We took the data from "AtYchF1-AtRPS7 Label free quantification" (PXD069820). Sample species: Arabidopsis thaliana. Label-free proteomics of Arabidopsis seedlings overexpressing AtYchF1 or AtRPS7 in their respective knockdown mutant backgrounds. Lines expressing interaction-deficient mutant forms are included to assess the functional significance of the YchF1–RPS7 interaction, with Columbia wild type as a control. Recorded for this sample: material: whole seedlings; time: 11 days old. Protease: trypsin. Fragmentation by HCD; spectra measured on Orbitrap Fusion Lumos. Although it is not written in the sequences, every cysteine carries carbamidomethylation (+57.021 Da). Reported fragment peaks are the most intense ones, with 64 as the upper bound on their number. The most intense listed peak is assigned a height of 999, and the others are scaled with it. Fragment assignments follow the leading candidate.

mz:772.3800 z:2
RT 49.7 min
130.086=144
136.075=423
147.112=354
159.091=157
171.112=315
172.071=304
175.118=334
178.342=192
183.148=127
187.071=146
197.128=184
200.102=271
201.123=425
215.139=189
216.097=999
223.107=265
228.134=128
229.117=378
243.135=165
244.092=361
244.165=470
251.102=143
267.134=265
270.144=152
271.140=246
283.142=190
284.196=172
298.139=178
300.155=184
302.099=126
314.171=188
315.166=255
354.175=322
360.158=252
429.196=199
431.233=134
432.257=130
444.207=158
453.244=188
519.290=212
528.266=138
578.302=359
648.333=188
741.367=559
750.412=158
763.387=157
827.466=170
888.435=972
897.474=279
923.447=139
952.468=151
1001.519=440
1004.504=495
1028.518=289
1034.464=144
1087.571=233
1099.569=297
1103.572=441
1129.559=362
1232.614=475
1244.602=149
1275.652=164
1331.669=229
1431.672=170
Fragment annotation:
m/z 175.118: y(1)+ +R
m/z 431.233: y(3)+ +QQ
m/z 578.302: y(4)+ +F
m/z 741.367: y(5)+ +Y
m/z 888.435: y(6)+ +F
m/z 1001.519: y(7)+ +L
m/z 1244.602: y(9)+ +DQ
m/z 171.112: b(2)+ +IG
m/z 300.155: b(3)+ +E
m/z 302.099: GED internal
m/z 136.075: imm Y
Call: IGEDQLFYFQQR - 0.50; or IGEDQIFYFQQR - 0.50
Observed mass: 1542.745 Da